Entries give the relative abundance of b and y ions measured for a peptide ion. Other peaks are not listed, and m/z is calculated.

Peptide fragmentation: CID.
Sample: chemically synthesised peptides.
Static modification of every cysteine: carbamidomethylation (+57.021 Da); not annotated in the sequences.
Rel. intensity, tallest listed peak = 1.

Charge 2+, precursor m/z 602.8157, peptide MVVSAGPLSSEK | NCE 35
1073.58(0.02)[y11] 1058.52(0.02)[b11] 974.52(0.92)[y10] 929.48(0.01)[b10] 875.45(0.74)[y9]
842.44(0.05)[b9] 788.41(0.25)[y8] 755.41(0.05)[b8] 717.38(1.00)[y7] 660.36(0.25)[y6]
642.33(0.01)[b7] 563.30(0.01)[y5] 545.28(0.12)[b6] 537.30(0.02)[y11++] 488.25(0.63)[b5]
487.76(0.63)[y10++] 450.22(0.08)[y4] 438.23(0.01)[y9++] 417.22(0.09)[b4] 394.71(0.01)[y8++]
363.19(0.06)[y3] 359.19(0.01)[y7++] 330.18(0.16)[b3] 276.16(0.01)[y2] 231.12(0.30)[b2]

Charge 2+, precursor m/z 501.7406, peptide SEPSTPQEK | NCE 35
915.44(0.01)[y8] 856.37(0.01)[b8] 786.40(0.22)[y7] 727.33(0.01)[b7] 689.35(0.01)[y6]
602.31(0.04)[y5] 599.27(0.02)[b6] 501.27(0.01)[y4] 458.22(0.05)[y8++] 404.21(0.01)[y3]
401.17(0.02)[b4] 393.70(1.00)[y7++] 345.18(0.01)[y6++] 314.13(0.01)[b3] 301.66(0.01)[y5++]
276.16(0.02)[y2] 251.14(0.02)[y4++] 217.08(0.08)[b2] 147.11(0.01)[y1]

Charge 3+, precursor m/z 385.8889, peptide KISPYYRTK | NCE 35
914.47(0.01)[y7] 827.44(0.06)[y6] 752.40(0.01)[b6] 730.39(0.02)[y5] 589.33(0.04)[b5]
567.32(0.28)[y4] 514.28(1.00)[y8++] 505.28(0.27)[b8++] 457.74(0.78)[y7++] 454.75(0.04)[b7++]
426.27(0.15)[b4] 414.22(0.41)[y6++] 404.26(0.07)[y3] 365.70(0.17)[y5++] 329.22(0.03)[b3]
295.17(0.01)[b5++] 284.17(0.06)[y4++] 248.16(0.03)[y2] 242.19(0.04)[b2] 165.11(0.01)[b3++]
147.11(0.06)[y1]

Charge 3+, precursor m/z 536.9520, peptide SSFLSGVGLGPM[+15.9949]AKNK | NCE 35
1220.60(0.01)[b13] 1174.62(0.01)[y12] 1030.57(0.01)[y10] 1002.53(0.01)[b11] 931.50(0.01)[y9]
905.47(0.01)[b10] 874.48(0.01)[y8] 848.45(0.01)[b9] 761.41(0.05)[y15++] 761.40(0.05)[y7]
735.37(0.01)[b8] 731.87(0.01)[b15++] 717.89(1.00)[y14++] 704.38(0.01)[y6] 678.35(0.02)[b7]
644.36(0.34)[y13++] 607.32(0.01)[y5] 587.82(0.39)[y12++] 579.28(0.01)[b6] 544.30(0.09)[y11++]
522.26(0.06)[b5] 515.79(0.07)[y10++] 466.26(0.07)[y9++] 460.29(0.01)[y4] 437.74(0.02)[y8++]
435.22(0.07)[b4] 389.25(0.01)[y3] 381.20(0.03)[y7++] 352.69(0.01)[y6++] 322.14(0.06)[b3]
304.17(0.10)[y5++] 261.16(0.02)[y2] 195.13(0.01)[y3++] 175.07(0.04)[b2] 147.11(0.01)[y1]

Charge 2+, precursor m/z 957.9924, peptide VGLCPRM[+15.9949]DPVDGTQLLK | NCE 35
1768.87(0.03)[b16] 1758.89(0.01)[y15] 1655.79(0.05)[b15] 1645.80(0.01)[y14] 1542.70(0.06)[b14]
1485.77(0.03)[y13] 1414.65(0.06)[b13] 1388.72(0.01)[y12] 1313.60(0.02)[b12] 1256.58(0.95)[b11]
1232.62(0.02)[y11] 1141.55(0.11)[b10] 1085.58(0.03)[y10] 1042.48(0.03)[b9] 970.56(0.93)[y9]
945.43(0.83)[b8] 908.46(0.06)[y16++] 884.94(0.17)[b16++] 873.50(0.02)[y8] 830.40(0.04)[b7]
828.40(0.25)[b15++] 823.41(0.08)[y14++] 774.44(0.10)[y7] 771.86(0.12)[b14++] 743.39(0.06)[y13++]
707.83(0.03)[b13++] 683.37(0.05)[b6] 659.41(1.00)[y6] 628.79(0.04)[b11++] 616.81(0.01)[y11++]
602.39(0.02)[y5] 571.28(0.01)[b10++] 543.30(0.01)[y10++] 527.26(0.01)[b5] 501.34(0.03)[y4]
473.22(0.01)[b8++] 437.26(0.01)[y8++] 430.21(0.02)[b4] 373.28(0.04)[y3] 270.18(0.01)[b3]

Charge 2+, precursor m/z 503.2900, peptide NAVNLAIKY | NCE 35
891.53(0.02)[y8] 824.50(0.58)[b8] 820.49(0.66)[y7] 721.42(0.70)[y6] 696.40(1.00)[b7]
607.38(0.09)[y5] 583.32(0.17)[b6] 512.28(0.10)[b5] 494.30(0.20)[y4] 446.27(0.03)[y8++]
423.26(0.15)[y3] 412.75(0.33)[b8++] 410.75(0.04)[y7++] 399.20(0.05)[b4] 361.22(0.01)[y6++]
310.18(0.91)[y2] 304.19(0.01)[y5++] 285.16(0.34)[b3] 247.65(0.01)[y4++] 186.09(0.13)[b2]
182.08(0.31)[y1]

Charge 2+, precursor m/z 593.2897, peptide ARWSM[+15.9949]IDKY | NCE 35
1114.54(0.01)[y8] 1004.50(0.15)[b8] 958.43(0.05)[y7] 876.40(1.00)[b7] 772.35(0.02)[y6]
761.38(0.48)[b6] 685.32(0.01)[y5] 648.29(0.20)[b5] 538.29(0.06)[y4] 502.75(0.17)[b8++]
501.26(0.08)[b4] 479.72(0.14)[y7++] 438.71(0.04)[b7++] 425.20(0.09)[y3] 414.22(0.03)[b3]
381.19(0.01)[b6++] 343.16(0.01)[y5++] 324.65(0.01)[b5++] 310.18(0.25)[y2] 251.13(0.01)[b4++]
228.15(0.06)[b2] 182.08(0.05)[y1]

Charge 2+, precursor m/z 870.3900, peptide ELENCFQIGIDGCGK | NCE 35
1610.73(0.01)[y14] 1593.67(0.01)[b14] 1536.65(0.02)[b13] 1497.65(0.01)[y13] 1376.62(0.01)[b12]
1368.60(0.08)[y12] 1319.59(0.04)[b11] 1254.56(0.09)[y11] 1204.57(0.11)[b10] 1094.53(0.15)[y10]
1091.48(0.03)[b9] 1034.46(0.25)[b8] 947.46(0.17)[y9] 921.38(0.09)[b7] 819.40(0.37)[y8]
805.87(0.02)[y14++] 793.32(0.05)[b6] 749.33(0.11)[y13++] 706.32(1.00)[y7] 649.30(0.08)[y6]
646.25(0.04)[b5] 627.78(0.02)[y11++] 536.21(0.38)[y5] 486.22(0.02)[b4] 474.23(0.01)[y9++]
421.19(0.10)[y4] 410.21(0.01)[y8++] 372.18(0.01)[b3] 364.16(0.02)[y3] 243.13(0.01)[b2]

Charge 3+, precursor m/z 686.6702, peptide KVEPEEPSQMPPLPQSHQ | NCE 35
1462.72(0.01)[b13] 1162.57(0.01)[y10] 1155.54(0.31)[b10] 1034.51(0.02)[y9] 1024.49(0.09)[b9]
965.45(0.06)[y17++] 956.47(0.22)[b17++] 915.92(0.02)[y16++] 903.47(0.45)[y8] 896.44(0.02)[b8]
851.40(0.08)[y15++] 844.42(0.01)[b15++] 809.40(0.01)[b7] 806.42(0.14)[y7] 780.39(0.01)[b14++]
738.35(0.01)[y13++] 731.87(0.15)[b13++] 712.35(0.06)[b6] 709.36(0.01)[y6] 675.32(0.12)[b12++]
626.80(0.16)[b11++] 625.30(0.03)[y11++] 596.28(0.12)[y5] 583.31(0.02)[b5] 581.79(0.03)[y10++]
578.27(0.34)[b10++] 517.76(0.06)[y9++] 512.75(0.05)[b9++] 499.23(0.01)[y4] 454.27(0.01)[b4]
452.24(1.00)[y8++] 448.72(0.01)[b8++] 405.21(0.01)[b7++] 403.71(0.01)[y7++] 371.17(0.02)[y3]
357.21(0.04)[b3] 355.19(0.01)[y6++] 298.64(0.02)[y5++] 292.16(0.01)[b5++] 284.14(0.01)[y2]
250.12(0.01)[y4++] 228.17(0.01)[b2]

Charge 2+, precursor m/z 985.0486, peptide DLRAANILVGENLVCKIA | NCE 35
1854.06(0.01)[y17] 1766.96(0.01)[b16] 1740.98(0.01)[y16] 1638.86(0.08)[b15] 1584.88(0.01)[y15]
1513.84(0.01)[y14] 1478.83(0.36)[b14] 1442.80(0.01)[y13] 1379.76(0.09)[b13] 1328.76(0.01)[y12]
1266.68(0.05)[b12] 1215.68(0.06)[y11] 1152.64(0.11)[b11] 1102.59(0.05)[y10] 1023.59(0.03)[b10]
1003.52(0.10)[y9] 966.57(0.47)[b9] 946.50(0.02)[y8] 940.52(1.00)[b17++] 927.54(0.37)[y17++]
883.98(0.05)[b16++] 870.99(0.03)[y16++] 867.50(0.17)[b8] 819.94(0.02)[b15++] 817.46(0.05)[y7]
792.94(0.01)[y15++] 757.42(0.01)[y14++] 754.42(0.12)[b7] 739.92(0.01)[b14++] 703.42(0.01)[y6]
690.39(0.06)[b13++] 641.34(0.03)[b6] 633.84(0.02)[b12++] 608.34(0.01)[y11++] 590.33(0.01)[y5]
576.82(0.01)[b11++] 527.29(0.02)[b5] 512.30(0.01)[b10++] 502.27(0.01)[y9++] 491.26(0.04)[y4]
456.26(0.01)[b4] 385.22(0.02)[b3] 331.23(0.01)[y3]